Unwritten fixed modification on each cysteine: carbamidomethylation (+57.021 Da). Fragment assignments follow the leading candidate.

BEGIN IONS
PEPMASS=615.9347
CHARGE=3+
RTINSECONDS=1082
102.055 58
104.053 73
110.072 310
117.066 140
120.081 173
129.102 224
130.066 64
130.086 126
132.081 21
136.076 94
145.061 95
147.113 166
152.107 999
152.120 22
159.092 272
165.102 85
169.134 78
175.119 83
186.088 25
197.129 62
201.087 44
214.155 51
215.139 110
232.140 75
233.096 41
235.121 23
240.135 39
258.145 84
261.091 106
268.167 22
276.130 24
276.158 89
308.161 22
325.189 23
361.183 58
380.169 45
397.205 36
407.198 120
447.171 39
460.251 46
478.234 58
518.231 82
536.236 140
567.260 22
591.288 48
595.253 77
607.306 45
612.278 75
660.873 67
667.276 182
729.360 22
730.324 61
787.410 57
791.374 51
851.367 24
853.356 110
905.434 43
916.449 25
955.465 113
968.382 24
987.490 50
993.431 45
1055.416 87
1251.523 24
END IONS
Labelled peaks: 102.055 E immonium, 104.053 M immonium, 110.072 H immonium, 117.066 a2, 129.102 y1-H2O, 130.066 y2-NH3++, 130.086 y1-NH3, 145.061 b2, 147.113 y1, 159.092 W immonium, 233.096 internal ME-CO, 258.145 y2-H2O, 261.091 internal ME, 268.167 internal AK(cr), 276.158 y2, 380.169 internal NQH, 407.198 y3, 447.171 internal WME, 518.231 y4-H2O, 536.236 y4, 567.260 a6, 595.253 b6, 667.276 y5, 730.324 y11++, 791.374 b7, 851.367 y13++, 853.356 y6, 968.382 y7, 993.431 b9, 1055.416 y8, 1251.523 y9
Sequence: GSNQHAK(cr)SDWMEMEK
Match confidence: secure
PTMs: crotonylation on K7 | Molecular formula: C77H116N22O27S2 | Error: +0.1 ppm | Intensity explained: 52% | Bond coverage: 11 of 14 | Source protein: Peptide chain release factor 3 (prfC, P0A7I6) | Measured neutral mass: 1844.782 Da

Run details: Biological source: Escherichia coli. Conditions of this sample: material: whole-cell protein; genotype: wild type; extract: crotonyl-lysine peptide enrichment. Digestion of the proteins employed trypsin. Precursors were fragmented using HCD; instrument: Q Exactive.